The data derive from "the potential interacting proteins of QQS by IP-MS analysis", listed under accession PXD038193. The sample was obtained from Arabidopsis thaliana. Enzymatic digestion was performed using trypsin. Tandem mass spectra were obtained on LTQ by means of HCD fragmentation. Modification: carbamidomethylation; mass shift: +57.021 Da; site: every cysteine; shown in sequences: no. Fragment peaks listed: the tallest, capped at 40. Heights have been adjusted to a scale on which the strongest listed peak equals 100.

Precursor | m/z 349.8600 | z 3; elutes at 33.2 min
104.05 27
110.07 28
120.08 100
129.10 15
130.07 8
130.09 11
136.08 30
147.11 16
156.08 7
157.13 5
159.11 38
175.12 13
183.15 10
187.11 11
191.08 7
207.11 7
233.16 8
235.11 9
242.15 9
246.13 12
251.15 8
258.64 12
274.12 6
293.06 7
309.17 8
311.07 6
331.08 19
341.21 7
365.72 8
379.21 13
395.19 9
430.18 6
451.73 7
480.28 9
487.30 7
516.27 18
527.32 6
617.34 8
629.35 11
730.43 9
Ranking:
1) MSVLHFSVK | 0.99
PTMs: none
Chemical formula: C48H78N12O12S
Mass error: -0.1 ppm
Explained intensity: 55%
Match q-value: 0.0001
Observed mass: 1046.558 Da
Labelled peaks:
mz,ion
104.05,imm M
110.07,imm H
120.08,imm F
129.10,y1-H2O
130.09,y1-NH3
147.11,y1
159.11,internal-SV-CO
187.11,internal-SV
191.08,a2
251.15,internal-LH
309.17,y5 2+
365.72,y6 2+
480.28,y4
617.34,y5
730.43,y6